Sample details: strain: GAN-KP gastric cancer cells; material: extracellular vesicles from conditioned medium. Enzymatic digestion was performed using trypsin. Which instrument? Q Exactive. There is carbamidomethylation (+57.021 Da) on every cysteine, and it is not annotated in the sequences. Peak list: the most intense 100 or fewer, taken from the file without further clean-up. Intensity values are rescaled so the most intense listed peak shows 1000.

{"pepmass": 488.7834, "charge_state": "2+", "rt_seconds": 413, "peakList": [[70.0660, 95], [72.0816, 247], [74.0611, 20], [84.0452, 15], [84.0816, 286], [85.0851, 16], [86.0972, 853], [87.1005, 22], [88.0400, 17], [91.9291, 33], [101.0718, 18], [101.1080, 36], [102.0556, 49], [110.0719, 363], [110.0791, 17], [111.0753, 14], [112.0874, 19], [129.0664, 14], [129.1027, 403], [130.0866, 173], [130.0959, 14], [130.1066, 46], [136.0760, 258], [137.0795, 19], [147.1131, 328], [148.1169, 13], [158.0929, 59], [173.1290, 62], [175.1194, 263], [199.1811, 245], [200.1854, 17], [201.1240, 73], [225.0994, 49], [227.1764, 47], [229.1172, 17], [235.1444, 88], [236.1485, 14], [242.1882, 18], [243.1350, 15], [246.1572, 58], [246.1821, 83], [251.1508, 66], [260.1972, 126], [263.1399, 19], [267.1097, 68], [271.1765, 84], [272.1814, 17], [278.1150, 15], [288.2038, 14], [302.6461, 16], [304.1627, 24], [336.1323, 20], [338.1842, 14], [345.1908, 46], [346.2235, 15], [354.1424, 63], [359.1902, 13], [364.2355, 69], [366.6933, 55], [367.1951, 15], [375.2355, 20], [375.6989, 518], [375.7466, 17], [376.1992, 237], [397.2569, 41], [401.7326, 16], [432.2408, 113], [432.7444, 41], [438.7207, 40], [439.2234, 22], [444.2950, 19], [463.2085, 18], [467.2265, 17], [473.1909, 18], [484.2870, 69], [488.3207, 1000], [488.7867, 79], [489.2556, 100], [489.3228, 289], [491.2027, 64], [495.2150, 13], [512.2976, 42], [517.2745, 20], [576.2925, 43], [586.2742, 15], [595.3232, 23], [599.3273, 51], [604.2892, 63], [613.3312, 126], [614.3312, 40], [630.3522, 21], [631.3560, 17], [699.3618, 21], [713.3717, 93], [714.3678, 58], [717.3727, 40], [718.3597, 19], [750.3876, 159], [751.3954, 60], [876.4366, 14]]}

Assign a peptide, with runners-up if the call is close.
LLHESHLK (prob. 99%)

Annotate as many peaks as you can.
- imm E-18, 84.0452
- imm K-17, 84.0816
- imm K-17+i, 85.0851
- imm L/I, 86.0972
- imm L/I+i, 87.1005
- imm K, 101.1080
- imm E, 102.0556
- imm H, 110.0719
- imm H+i, 111.0753
- y1-18, 129.1027
- y1-17, 130.0866
- y1-18+i, 130.1066
- y1, 147.1131
- y1+i, 148.1169
- a2, 199.1811
- a2+i, 200.1854
- internal SH, 225.0994
- b2, 227.1764
- y2-18, 242.1882
- internal LH, 251.1508
- y2, 260.1972
- internal HE, 267.1097
- internal HES-18, 336.1323
- internal SHL, 338.1842
- b3-18, 346.2235
- internal HES, 354.1424
- b6^2, 359.1902
- b3, 364.2355
- y6-18^2, 366.6933
- y6-18^2+i, 367.1951
- y6^2, 375.6989
- y6^2+i, 376.1992
- y3, 397.2569
- y7^2, 432.2408
- y7^2+i, 432.7444
- internal LHES, 467.2265
- y4, 484.2870
- precursor^2, 488.7867
- internal HESH, 491.2027
- y5-18, 595.3232
- y5, 613.3312
- y5+i, 614.3312
- b6-18, 699.3618
- b6, 717.3727
- y6, 750.3876
- y6+i, 751.3954

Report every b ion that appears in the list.
b2, b3 and b6.

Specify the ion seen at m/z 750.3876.
m/z 750.3876 is assigned as y6, that is, the last 6 residues (HESHLK), charge 1+.

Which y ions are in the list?
y1, y2, y3, y4, y5, y6 and y7.